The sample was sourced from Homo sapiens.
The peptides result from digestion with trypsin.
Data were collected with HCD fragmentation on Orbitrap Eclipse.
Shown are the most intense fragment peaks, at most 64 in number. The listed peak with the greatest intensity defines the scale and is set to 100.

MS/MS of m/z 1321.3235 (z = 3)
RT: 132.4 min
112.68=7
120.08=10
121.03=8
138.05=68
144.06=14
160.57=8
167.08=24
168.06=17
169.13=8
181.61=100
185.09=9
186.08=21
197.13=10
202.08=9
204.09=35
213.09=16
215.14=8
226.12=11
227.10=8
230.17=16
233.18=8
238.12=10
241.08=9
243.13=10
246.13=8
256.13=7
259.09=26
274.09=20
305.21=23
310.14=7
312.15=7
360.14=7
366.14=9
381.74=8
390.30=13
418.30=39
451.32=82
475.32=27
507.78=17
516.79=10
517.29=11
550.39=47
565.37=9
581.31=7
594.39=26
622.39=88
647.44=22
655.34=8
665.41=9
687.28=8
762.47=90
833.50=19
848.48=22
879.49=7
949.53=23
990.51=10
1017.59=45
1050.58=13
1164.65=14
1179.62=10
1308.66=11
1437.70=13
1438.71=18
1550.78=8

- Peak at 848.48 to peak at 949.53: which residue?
  It works out to 101.05, which fits threonine (T) (residue mass 101.05).

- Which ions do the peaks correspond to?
  120.08 immonium F, 167.08 internal-PS-H2O, 185.09 internal-PS, 202.08 internal-NS, 213.09 internal-PD, 215.14 internal-EL-CO, 227.10 internal-PE, 238.12 internal-PSA-H2O, 241.08 internal-EE-H2O, 243.13 internal-EL, 256.13 internal-PSA, 259.09 internal-EE, 305.21 intact tag, 312.15 internal-PDV, 360.14 internal-TEE, 381.74 y4 2+, 390.30 a1, 418.30 b1, 451.32 y1, 475.32 b2, 550.39 y2, 594.39 a3, 622.39 b3, 665.41 y3, 687.28 internal-PETTEE, 762.47 y4, 833.50 y5, 848.48 b5, 949.53 b6, 1017.59 y7, 1050.58 b7, 1164.65 y8, 1179.62 b8, 1308.66 b9, 1437.70 b10, 1438.71 b10 M+1, 1550.78 b11

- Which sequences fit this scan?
  (+304.21)-IGFPETTEEELEEIASENSDC(+57.02)IFPSAPDVK(+304.21) [0.99]

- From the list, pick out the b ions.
  b1, b2, b3, b5, b6, b7, b8, b9, b10 and b11.

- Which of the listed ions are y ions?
  y1, y2, y3, y4, y5, y7 and y8.

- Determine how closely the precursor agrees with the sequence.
  m/z calculated: 1321.3181. Resulting error: +4.1 ppm.